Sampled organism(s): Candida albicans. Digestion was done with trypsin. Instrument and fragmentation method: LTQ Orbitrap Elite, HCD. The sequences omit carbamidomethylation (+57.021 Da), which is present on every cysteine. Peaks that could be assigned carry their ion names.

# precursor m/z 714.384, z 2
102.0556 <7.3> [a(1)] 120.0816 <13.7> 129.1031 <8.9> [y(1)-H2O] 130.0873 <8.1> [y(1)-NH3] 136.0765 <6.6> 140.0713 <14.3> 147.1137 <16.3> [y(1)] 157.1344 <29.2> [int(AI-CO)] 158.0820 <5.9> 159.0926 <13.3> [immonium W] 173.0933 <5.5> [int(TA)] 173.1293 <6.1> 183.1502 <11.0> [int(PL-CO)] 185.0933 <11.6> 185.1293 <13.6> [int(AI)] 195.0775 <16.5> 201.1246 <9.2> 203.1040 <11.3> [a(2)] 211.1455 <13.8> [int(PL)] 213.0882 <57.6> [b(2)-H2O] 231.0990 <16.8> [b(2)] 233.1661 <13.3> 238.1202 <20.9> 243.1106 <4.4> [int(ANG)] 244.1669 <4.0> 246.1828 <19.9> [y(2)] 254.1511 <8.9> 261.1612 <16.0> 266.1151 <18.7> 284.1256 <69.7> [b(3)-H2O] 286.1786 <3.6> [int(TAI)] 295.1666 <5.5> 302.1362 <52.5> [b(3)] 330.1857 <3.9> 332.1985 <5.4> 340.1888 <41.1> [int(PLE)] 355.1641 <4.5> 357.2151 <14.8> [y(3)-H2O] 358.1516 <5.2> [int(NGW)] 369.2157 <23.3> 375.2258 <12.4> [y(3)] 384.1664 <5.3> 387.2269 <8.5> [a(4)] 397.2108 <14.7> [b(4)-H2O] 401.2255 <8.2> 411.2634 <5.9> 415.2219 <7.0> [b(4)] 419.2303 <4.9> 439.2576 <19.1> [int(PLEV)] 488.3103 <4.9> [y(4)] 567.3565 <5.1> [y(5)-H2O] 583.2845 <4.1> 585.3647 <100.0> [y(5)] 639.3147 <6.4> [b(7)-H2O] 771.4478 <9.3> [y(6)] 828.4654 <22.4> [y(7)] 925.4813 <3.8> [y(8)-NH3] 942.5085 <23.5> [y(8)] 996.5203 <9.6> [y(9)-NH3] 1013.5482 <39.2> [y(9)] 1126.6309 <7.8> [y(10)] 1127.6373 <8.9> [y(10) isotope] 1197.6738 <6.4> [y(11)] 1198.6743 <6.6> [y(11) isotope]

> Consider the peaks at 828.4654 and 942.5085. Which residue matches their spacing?
The match is asparagine (N): gap 114.0431, residue mass 114.0429.

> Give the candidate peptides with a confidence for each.
ETAIANGWPLEVK
Est. probability: 99%

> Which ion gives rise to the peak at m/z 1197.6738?
m/z 1197.6738 is due to y(11), that is, the last 11 residues (AIANGWPLEVK), charge 1+.

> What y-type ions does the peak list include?
y1, y2, y3, y4, y5, y6, y7, y8, y9, y10 and y11.

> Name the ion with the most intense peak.
You are looking at y(5) at m/z 585.3647, which corresponds to the last 5 residues (PLEVK), charge 1+.

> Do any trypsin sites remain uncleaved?
The peptide contains none.